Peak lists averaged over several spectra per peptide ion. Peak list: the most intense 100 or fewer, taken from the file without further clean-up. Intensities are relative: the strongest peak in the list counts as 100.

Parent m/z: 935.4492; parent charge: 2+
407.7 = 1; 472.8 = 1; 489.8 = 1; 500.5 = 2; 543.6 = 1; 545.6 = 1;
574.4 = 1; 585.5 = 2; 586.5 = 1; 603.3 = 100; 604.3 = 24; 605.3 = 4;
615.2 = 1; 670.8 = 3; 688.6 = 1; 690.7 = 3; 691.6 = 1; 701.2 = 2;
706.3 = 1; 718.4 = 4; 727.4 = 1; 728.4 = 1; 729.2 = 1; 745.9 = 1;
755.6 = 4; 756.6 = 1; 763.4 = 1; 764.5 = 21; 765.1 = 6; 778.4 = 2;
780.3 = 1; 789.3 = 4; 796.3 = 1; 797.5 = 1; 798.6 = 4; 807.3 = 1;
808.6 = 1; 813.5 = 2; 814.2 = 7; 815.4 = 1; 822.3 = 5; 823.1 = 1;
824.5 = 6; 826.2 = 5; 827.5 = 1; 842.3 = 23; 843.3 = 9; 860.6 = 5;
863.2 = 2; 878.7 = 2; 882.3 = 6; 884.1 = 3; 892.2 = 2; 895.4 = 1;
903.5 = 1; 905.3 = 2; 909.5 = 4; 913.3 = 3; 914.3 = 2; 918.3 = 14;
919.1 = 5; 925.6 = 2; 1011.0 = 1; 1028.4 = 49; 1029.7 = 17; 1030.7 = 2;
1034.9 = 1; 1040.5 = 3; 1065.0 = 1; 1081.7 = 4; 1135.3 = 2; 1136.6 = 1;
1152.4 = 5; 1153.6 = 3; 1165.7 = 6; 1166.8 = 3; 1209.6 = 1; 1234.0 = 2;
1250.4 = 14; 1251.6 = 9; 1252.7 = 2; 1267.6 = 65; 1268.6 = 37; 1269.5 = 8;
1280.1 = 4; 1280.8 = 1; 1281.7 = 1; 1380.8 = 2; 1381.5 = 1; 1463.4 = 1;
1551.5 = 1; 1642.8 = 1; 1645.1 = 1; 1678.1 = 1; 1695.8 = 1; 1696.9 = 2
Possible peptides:
1) NIDFTNHPAAADPVTMR - confident, 99%
Molecular formula: C80H124N24O26S | Protein: Uncharacterized protein YecJ (yecJ, P0AD10) | Location: 47-63 | Organism: Escherichia coli | Order not fixed by the main ion series: N1-D3, F4-N6, P8-A9, P13-R17
Assigned peaks:
y5+	603.3
b12+	1267.6
y10+	1028.4
b12+ 13C	1268.6
y5+ 13C	604.3
b7+	842.3
y14++	764.5
b12-NH3+	1250.4
b7+ 13C	843.3
b12-NH3+ 13C	1251.6
y11+	1165.7
b7-H2O+	824.5
b11+	1152.4
y8+	860.6
y6+	718.4
b10+	1081.7
y7+	789.3
y11+ 13C	1166.8
b11+ 13C	1153.6

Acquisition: Source species: Escherichia coli. MS/MS fragmentation: CID. The fragment scans are low resolution (about ±0.5 m/z).